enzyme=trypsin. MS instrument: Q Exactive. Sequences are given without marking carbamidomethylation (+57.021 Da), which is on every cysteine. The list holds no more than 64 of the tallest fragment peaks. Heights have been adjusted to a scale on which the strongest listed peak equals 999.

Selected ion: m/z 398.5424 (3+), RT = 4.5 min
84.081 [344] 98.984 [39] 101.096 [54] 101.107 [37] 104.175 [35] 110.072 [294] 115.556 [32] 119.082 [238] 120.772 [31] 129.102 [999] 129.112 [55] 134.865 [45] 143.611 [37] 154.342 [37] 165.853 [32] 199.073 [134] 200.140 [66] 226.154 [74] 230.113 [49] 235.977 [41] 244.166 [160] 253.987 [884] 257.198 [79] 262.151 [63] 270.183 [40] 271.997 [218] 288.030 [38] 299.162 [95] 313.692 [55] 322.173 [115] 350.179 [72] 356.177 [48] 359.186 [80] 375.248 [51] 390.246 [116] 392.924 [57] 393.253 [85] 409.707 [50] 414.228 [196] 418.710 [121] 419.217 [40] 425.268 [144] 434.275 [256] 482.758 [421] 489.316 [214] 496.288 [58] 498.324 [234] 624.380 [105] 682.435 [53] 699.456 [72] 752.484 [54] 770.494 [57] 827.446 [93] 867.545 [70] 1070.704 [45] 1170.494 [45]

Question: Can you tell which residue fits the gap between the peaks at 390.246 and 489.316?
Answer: The step is 99.070; valine (V) has residue mass 99.068 and matches it.

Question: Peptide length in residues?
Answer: Residues: 11.

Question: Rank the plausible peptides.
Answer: TQHGGSHVSRK
Estimated confidence: 99%
Not ruled out: none close

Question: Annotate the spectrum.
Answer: 84.081: immonium K-NH3; 101.107: immonium K; 110.072: immonium H; 129.102: y1-H2O; 230.113: b2; 313.692: y5++; 322.173: y9+++; 390.246: y3; 414.228: y8++; 482.758: y9++; 489.316: y4; 827.446: y8
Likely also present: AKKPAGAAKKPK, 3+, precursor 398.93. Ions: 200.140: b2; 244.166: y2; 624.380: b7; 699.456: y7; 770.494: y8; 867.545: y9